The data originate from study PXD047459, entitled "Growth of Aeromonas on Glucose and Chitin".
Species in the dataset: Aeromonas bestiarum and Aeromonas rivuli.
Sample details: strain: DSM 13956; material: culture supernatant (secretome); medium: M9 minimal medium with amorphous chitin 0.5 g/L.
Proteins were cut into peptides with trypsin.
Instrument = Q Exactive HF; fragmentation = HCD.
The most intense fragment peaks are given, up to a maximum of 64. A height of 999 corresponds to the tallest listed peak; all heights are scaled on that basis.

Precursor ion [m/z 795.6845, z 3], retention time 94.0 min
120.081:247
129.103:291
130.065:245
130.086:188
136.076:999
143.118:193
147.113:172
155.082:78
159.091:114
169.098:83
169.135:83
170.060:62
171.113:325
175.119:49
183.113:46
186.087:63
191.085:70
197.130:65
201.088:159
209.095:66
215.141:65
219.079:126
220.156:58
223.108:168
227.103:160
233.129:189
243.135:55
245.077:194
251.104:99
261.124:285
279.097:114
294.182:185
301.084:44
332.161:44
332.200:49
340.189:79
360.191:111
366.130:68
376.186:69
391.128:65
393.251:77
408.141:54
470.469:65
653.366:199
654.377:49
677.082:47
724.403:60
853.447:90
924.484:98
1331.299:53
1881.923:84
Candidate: M(ox)AGDWQYSYDEVAEAPYVFK
Est. probability: 90%
Modified residues: oxidation on M1; Molecular formula: C110H149N23O35S; Calculated mass: 2384.0307 Da; Neutral mass: 2384.032 Da; Stretches of unproven order: M1-A2, G3-D4, W5-V12, P16-Y17
Peak assignments:
Y immonium 136.076
int(VA) 171.113
y1-H2O 129.103
int(PY) 261.124
F immonium 120.081
y5 653.366
int(DE) 245.077
int(VA-CO) 143.118
int(PY-CO) 233.129
y1-NH3 130.086
y2 294.182
y1 147.113
int(YS-CO) 223.108
int(AE) 201.088
b2 219.079
int(YD) 279.097
W immonium 159.091
int(PYV) 360.191
int(YS) 251.104
y8 924.484
y7 853.447
int(AP) 169.098
b2-CH4SO 155.082
y3 393.251
a2 191.085
int(SYD) 366.130
y3^2 197.130
b4 391.128
y6 724.403
int(YDE) 408.141
int(APY) 332.161